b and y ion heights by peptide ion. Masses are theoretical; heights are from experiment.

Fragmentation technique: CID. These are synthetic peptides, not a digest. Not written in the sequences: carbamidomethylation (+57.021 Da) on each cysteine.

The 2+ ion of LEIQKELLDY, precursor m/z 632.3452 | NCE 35
Mz: 541.81 intensity: 100 label: b(9)++
Mz: 967.58 intensity: 46 label: b(8)+
Mz: 297.11 intensity: 25 label: y(2)+
Mz: 1021.56 intensity: 24 label: y(8)+
Mz: 1082.61 intensity: 23 label: b(9)+
Mz: 854.50 intensity: 22 label: b(7)+
Mz: 511.28 intensity: 21 label: y(8)++
Mz: 243.13 intensity: 18 label: b(2)+
Mz: 780.41 intensity: 14 label: y(6)+
Mz: 484.28 intensity: 12 label: b(4)+
Mz: 523.28 intensity: 12 label: y(4)+
Mz: 908.47 intensity: 12 label: y(7)+
Mz: 410.19 intensity: 8 label: y(3)+
Mz: 182.08 intensity: 6 label: y(1)+
Mz: 356.22 intensity: 6 label: b(3)+
Mz: 741.41 intensity: 6 label: b(6)+
Mz: 612.37 intensity: 5 label: b(5)+
Mz: 652.32 intensity: 3 label: y(5)+
Mz: 575.80 intensity: 2 label: y(9)++
Mz: 371.21 intensity: 1 label: b(6)++
Mz: 427.75 intensity: 1 label: b(7)++
Mz: 454.74 intensity: 1 label: y(7)++

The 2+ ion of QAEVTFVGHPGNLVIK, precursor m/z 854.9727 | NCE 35
Mz: 740.47 intensity: 100 label: y(7)+
Mz: 934.55 intensity: 96 label: y(9)+
Mz: 1033.62 intensity: 42 label: y(10)+
Mz: 969.48 intensity: 38 label: b(9)+
Mz: 641.37 intensity: 25 label: y(12)++
Mz: 1180.68 intensity: 25 label: y(11)+
Mz: 1281.73 intensity: 25 label: y(12)+
Mz: 877.53 intensity: 21 label: y(8)+
Mz: 755.42 intensity: 17 label: y(14)++
Mz: 832.42 intensity: 17 label: b(8)+
Mz: 690.90 intensity: 12 label: y(13)++
Mz: 775.40 intensity: 12 label: b(7)+
Mz: 643.41 intensity: 8 label: y(6)+
Mz: 676.33 intensity: 8 label: b(6)+
Mz: 725.38 intensity: 8 label: b(14)++
Mz: 781.92 intensity: 8 label: b(15)++
Mz: 790.94 intensity: 8 label: y(15)++
Mz: 1380.80 intensity: 8 label: y(13)+
Mz: 1449.75 intensity: 8 label: b(14)+
Mz: 329.15 intensity: 4 label: b(3)+
Mz: 675.84 intensity: 4 label: b(13)++
Mz: 1562.83 intensity: 4 label: b(15)+

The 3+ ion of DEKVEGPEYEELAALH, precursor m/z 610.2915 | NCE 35
Mz: 653.36 intensity: 100 label: y(6)+
Mz: 524.32 intensity: 61 label: y(5)+
Mz: 411.24 intensity: 59 label: y(4)+
Mz: 745.34 intensity: 43 label: b(13)++
Mz: 709.82 intensity: 39 label: b(12)++
Mz: 340.20 intensity: 34 label: y(3)+
Mz: 782.40 intensity: 30 label: y(7)+
Mz: 473.24 intensity: 27 label: y(8)++
Mz: 588.76 intensity: 25 label: b(10)++
Mz: 780.86 intensity: 24 label: b(14)++
Mz: 837.40 intensity: 24 label: b(15)++
Mz: 614.80 intensity: 22 label: y(11)++
Mz: 884.40 intensity: 21 label: b(8)+
Mz: 601.28 intensity: 16 label: b(5)+
Mz: 792.90 intensity: 13 label: y(14)++
Mz: 679.32 intensity: 12 label: y(12)++
Mz: 586.29 intensity: 11 label: y(10)++
Mz: 945.47 intensity: 11 label: y(8)+
Mz: 269.16 intensity: 10 label: y(2)+
Mz: 472.24 intensity: 9 label: b(4)+
Mz: 658.30 intensity: 9 label: b(6)+
Mz: 1047.46 intensity: 9 label: b(9)+
Mz: 442.70 intensity: 8 label: b(8)++
Mz: 728.85 intensity: 8 label: y(13)++
Mz: 373.17 intensity: 7 label: b(3)+
Mz: 245.08 intensity: 4 label: b(2)+
Mz: 537.76 intensity: 4 label: y(9)++
Mz: 391.71 intensity: 3 label: y(7)++
Mz: 1176.51 intensity: 3 label: b(10)+
Mz: 262.66 intensity: 2 label: y(5)++
Mz: 327.18 intensity: 2 label: y(6)++
Mz: 755.36 intensity: 2 label: b(7)+
Mz: 1074.51 intensity: 2 label: y(9)+
Mz: 1305.55 intensity: 2 label: b(11)+
Mz: 378.18 intensity: 1 label: b(7)++

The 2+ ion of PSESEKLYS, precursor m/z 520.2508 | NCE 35
Mz: 467.73 intensity: 100 label: b(8)++
Mz: 771.39 intensity: 47 label: b(7)+
Mz: 510.29 intensity: 43 label: y(4)+
Mz: 855.41 intensity: 38 label: y(7)+
Mz: 942.44 intensity: 38 label: y(8)+
Mz: 269.11 intensity: 32 label: y(2)+
Mz: 726.37 intensity: 32 label: y(6)+
Mz: 658.30 intensity: 23 label: b(6)+
Mz: 934.45 intensity: 20 label: b(8)+
Mz: 185.09 intensity: 15 label: b(2)+
Mz: 530.21 intensity: 15 label: b(5)+
Mz: 314.13 intensity: 12 label: b(3)+
Mz: 639.33 intensity: 12 label: y(5)+
Mz: 401.17 intensity: 8 label: b(4)+
Mz: 386.20 intensity: 7 label: b(7)++
Mz: 382.20 intensity: 3 label: y(3)+

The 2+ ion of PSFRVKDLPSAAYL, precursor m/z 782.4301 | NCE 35
Mz: 830.45 intensity: 100 label: b(7)+
Mz: 716.88 intensity: 99 label: b(13)++
Mz: 943.54 intensity: 92 label: b(8)+
Mz: 635.35 intensity: 79 label: b(12)++
Mz: 621.32 intensity: 62 label: y(6)+
Mz: 734.41 intensity: 60 label: y(7)+
Mz: 715.42 intensity: 26 label: b(6)+
Mz: 599.83 intensity: 23 label: b(11)++
Mz: 587.33 intensity: 18 label: b(5)+
Mz: 488.26 intensity: 12 label: b(4)+
Mz: 690.39 intensity: 10 label: y(12)++
Mz: 1040.59 intensity: 9 label: b(9)+
Mz: 1269.69 intensity: 8 label: b(12)+
Mz: 472.27 intensity: 7 label: b(8)++
Mz: 1198.66 intensity: 7 label: b(11)+
Mz: 1076.60 intensity: 6 label: y(10)+
Mz: 564.31 intensity: 5 label: b(10)++
Mz: 977.53 intensity: 5 label: y(9)+
Mz: 1127.62 intensity: 5 label: b(10)+
Mz: 295.17 intensity: 4 label: y(2)+
Mz: 489.27 intensity: 4 label: y(9)++
Mz: 520.80 intensity: 4 label: b(9)++
Mz: 733.90 intensity: 4 label: y(13)++
Mz: 616.85 intensity: 3 label: y(11)++
Mz: 849.44 intensity: 3 label: y(8)+
Mz: 524.27 intensity: 2 label: y(5)+
Mz: 538.80 intensity: 2 label: y(10)++
Mz: 1232.70 intensity: 2 label: y(11)+
Mz: 437.24 intensity: 1 label: y(4)+

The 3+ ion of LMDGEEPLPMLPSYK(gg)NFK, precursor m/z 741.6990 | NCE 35
Mz: 989.98 intensity: 100 label: y(16)++
Mz: 997.51 intensity: 34 label: y(7)+
Mz: 499.26 intensity: 24 label: y(7)++
Mz: 669.85 intensity: 20 label: y(10)++
Mz: 932.47 intensity: 18 label: y(15)++
Mz: 774.92 intensity: 17 label: y(12)++
Mz: 839.44 intensity: 10 label: y(13)++
Mz: 885.40 intensity: 10 label: b(8)+
Mz: 1113.50 intensity: 10 label: b(10)+
Mz: 675.27 intensity: 9 label: b(6)+
Mz: 1055.50 intensity: 7 label: y(17)++
Mz: 1226.58 intensity: 6 label: b(11)+
Mz: 555.80 intensity: 5 label: y(8)++
Mz: 650.36 intensity: 5 label: y(4)+
Mz: 982.46 intensity: 5 label: b(9)+
Mz: 1338.69 intensity: 5 label: y(10)+
Mz: 546.22 intensity: 4 label: b(5)+
Mz: 900.46 intensity: 4 label: y(6)+
Mz: 245.13 intensity: 3 label: b(2)+
Mz: 360.16 intensity: 3 label: b(3)+
Mz: 726.39 intensity: 3 label: y(11)++
Mz: 813.43 intensity: 3 label: y(5)+
Mz: 903.96 intensity: 3 label: y(14)++
Mz: 621.32 intensity: 2 label: y(9)++
Mz: 772.32 intensity: 2 label: b(7)+
Mz: 908.44 intensity: 2 label: b(15)++
Mz: 965.46 intensity: 2 label: b(16)++
Mz: 1110.59 intensity: 2 label: y(8)+
Mz: 408.22 intensity: 1 label: y(3)+
Mz: 417.18 intensity: 1 label: b(4)+
Mz: 1038.99 intensity: 1 label: b(17)++

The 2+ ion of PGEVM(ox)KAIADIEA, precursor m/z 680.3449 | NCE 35
Mz: 571.30 intensity: 100 label: b(11)++
Mz: 635.82 intensity: 93 label: b(12)++
Mz: 514.76 intensity: 68 label: b(10)++
Mz: 842.44 intensity: 58 label: b(8)+
Mz: 1028.51 intensity: 44 label: b(10)+
Mz: 913.48 intensity: 36 label: b(9)+
Mz: 1141.59 intensity: 33 label: b(11)+
Mz: 658.32 intensity: 29 label: b(6)+
Mz: 530.23 intensity: 27 label: b(5)+
Mz: 729.36 intensity: 17 label: b(7)+
Mz: 383.19 intensity: 16 label: b(4)+
Mz: 518.25 intensity: 12 label: y(5)+
Mz: 332.18 intensity: 9 label: y(3)+
Mz: 977.50 intensity: 9 label: y(9)+
Mz: 284.12 intensity: 7 label: b(3)+
Mz: 631.33 intensity: 7 label: y(6)+
Mz: 830.46 intensity: 7 label: y(8)+
Mz: 219.10 intensity: 5 label: y(2)+
Mz: 457.24 intensity: 5 label: b(9)++
Mz: 1076.57 intensity: 5 label: y(10)+
Mz: 447.21 intensity: 4 label: y(4)+
Mz: 421.73 intensity: 3 label: b(8)++
Mz: 415.73 intensity: 2 label: y(8)++
Mz: 702.37 intensity: 2 label: y(7)+
Mz: 1262.63 intensity: 2 label: y(12)+
Mz: 365.18 intensity: 1 label: b(7)++

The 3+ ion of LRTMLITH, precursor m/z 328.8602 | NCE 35
Mz: 370.21 intensity: 100 label: y(3)+
Mz: 308.19 intensity: 48 label: b(5)++
Mz: 502.28 intensity: 41 label: b(4)+
Mz: 483.29 intensity: 37 label: y(4)+
Mz: 371.24 intensity: 26 label: b(3)+
Mz: 257.12 intensity: 18 label: y(2)+
Mz: 242.15 intensity: 14 label: y(4)++
Mz: 185.61 intensity: 12 label: y(3)++
Mz: 615.36 intensity: 11 label: b(5)+
Mz: 251.64 intensity: 10 label: b(4)++
Mz: 270.19 intensity: 9 label: b(2)+
Mz: 364.73 intensity: 8 label: b(6)++
Mz: 307.67 intensity: 6 label: y(5)++
Mz: 156.08 intensity: 5 label: y(1)+
Mz: 436.24 intensity: 5 label: y(7)++
Mz: 358.19 intensity: 2 label: y(6)++
Mz: 415.25 intensity: 1 label: b(7)++

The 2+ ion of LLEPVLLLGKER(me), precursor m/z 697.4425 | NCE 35
Mz: 519.84 intensity: 100 label: y(9)++
Mz: 1038.67 intensity: 42 label: y(9)+
Mz: 584.36 intensity: 37 label: y(10)++
Mz: 503.29 intensity: 25 label: y(4)+
Mz: 616.38 intensity: 19 label: y(5)+
Mz: 729.46 intensity: 19 label: y(6)+
Mz: 665.42 intensity: 16 label: b(6)+
Mz: 842.55 intensity: 15 label: y(7)+
Mz: 778.51 intensity: 12 label: b(7)+
Mz: 640.90 intensity: 10 label: y(11)++
Mz: 1167.71 intensity: 8 label: y(10)+
Mz: 227.18 intensity: 5 label: b(2)+
Mz: 421.78 intensity: 5 label: y(7)++
Mz: 552.34 intensity: 5 label: b(5)+
Mz: 891.59 intensity: 5 label: b(8)+
Mz: 941.61 intensity: 4 label: y(8)+
Mz: 948.61 intensity: 4 label: b(9)+
Mz: 356.22 intensity: 3 label: b(3)+
Mz: 446.27 intensity: 3 label: y(3)+
Mz: 1205.75 intensity: 3 label: b(11)+
Mz: 318.18 intensity: 2 label: y(2)+
Mz: 453.27 intensity: 1 label: b(4)+
Mz: 471.31 intensity: 1 label: y(8)++
Mz: 603.38 intensity: 1 label: b(11)++
Mz: 1076.71 intensity: 1 label: b(10)+

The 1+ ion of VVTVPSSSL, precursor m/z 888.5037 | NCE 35
Mz: 490.25 intensity: 100 label: y(5)+
Mz: 757.41 intensity: 7 label: b(8)+
Mz: 589.32 intensity: 6 label: y(6)+
Mz: 670.38 intensity: 4 label: b(7)+
Mz: 690.37 intensity: 3 label: y(7)+
Mz: 399.26 intensity: 1 label: b(4)+

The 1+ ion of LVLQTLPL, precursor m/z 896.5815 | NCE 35
Mz: 668.43 intensity: 100 label: b(6)+
Mz: 555.35 intensity: 10 label: b(5)+
Mz: 454.30 intensity: 2 label: b(4)+
Mz: 684.43 intensity: 2 label: y(6)+
Mz: 765.49 intensity: 2 label: b(7)+
Mz: 326.24 intensity: 1 label: b(3)+

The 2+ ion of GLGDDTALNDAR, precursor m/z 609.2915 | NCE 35
Mz: 588.31 intensity: 100 label: y(5)+
Mz: 475.23 intensity: 80 label: y(4)+
Mz: 659.35 intensity: 73 label: y(6)+
Mz: 760.39 intensity: 59 label: y(7)+
Mz: 1047.47 intensity: 59 label: y(10)+
Mz: 972.43 intensity: 49 label: b(10)+
Mz: 246.16 intensity: 44 label: y(2)+
Mz: 524.24 intensity: 44 label: y(10)++
Mz: 875.42 intensity: 44 label: y(8)+
Mz: 743.36 intensity: 32 label: b(8)+
Mz: 458.19 intensity: 29 label: b(5)+
Mz: 361.18 intensity: 24 label: y(3)+
Mz: 559.24 intensity: 24 label: b(6)+
Mz: 630.27 intensity: 24 label: b(7)+
Mz: 343.16 intensity: 17 label: b(4)+
Mz: 990.45 intensity: 17 label: y(9)+
Mz: 857.40 intensity: 10 label: b(9)+
Mz: 228.13 intensity: 5 label: b(3)+
Mz: 580.78 intensity: 5 label: y(11)++
Mz: 1043.46 intensity: 5 label: b(11)+

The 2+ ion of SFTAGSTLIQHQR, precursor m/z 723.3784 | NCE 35
Mz: 568.30 intensity: 100 label: y(4)+
Mz: 606.33 intensity: 84 label: y(11)++
Mz: 681.38 intensity: 63 label: y(5)+
Mz: 1039.56 intensity: 50 label: y(9)+
Mz: 440.24 intensity: 43 label: y(3)+
Mz: 895.51 intensity: 40 label: y(7)+
Mz: 982.54 intensity: 36 label: y(8)+
Mz: 794.46 intensity: 34 label: y(6)+
Mz: 520.29 intensity: 23 label: y(9)++
Mz: 1110.60 intensity: 22 label: y(10)+
Mz: 555.80 intensity: 20 label: y(10)++
Mz: 679.86 intensity: 17 label: y(12)++
Mz: 303.18 intensity: 16 label: y(2)+
Mz: 491.78 intensity: 16 label: y(8)++
Mz: 1143.58 intensity: 16 label: b(11)+
Mz: 878.46 intensity: 14 label: b(9)+
Mz: 1211.65 intensity: 12 label: y(11)+
Mz: 1271.64 intensity: 9 label: b(12)+
Mz: 652.29 intensity: 8 label: b(7)+
Mz: 464.21 intensity: 7 label: b(5)+
Mz: 572.29 intensity: 7 label: b(11)++
Mz: 765.38 intensity: 6 label: b(8)+
Mz: 336.16 intensity: 5 label: b(3)+
Mz: 551.25 intensity: 5 label: b(6)+
Mz: 1006.52 intensity: 5 label: b(10)+
Mz: 235.11 intensity: 4 label: b(2)+
Mz: 397.74 intensity: 3 label: y(6)++
Mz: 636.32 intensity: 3 label: b(12)++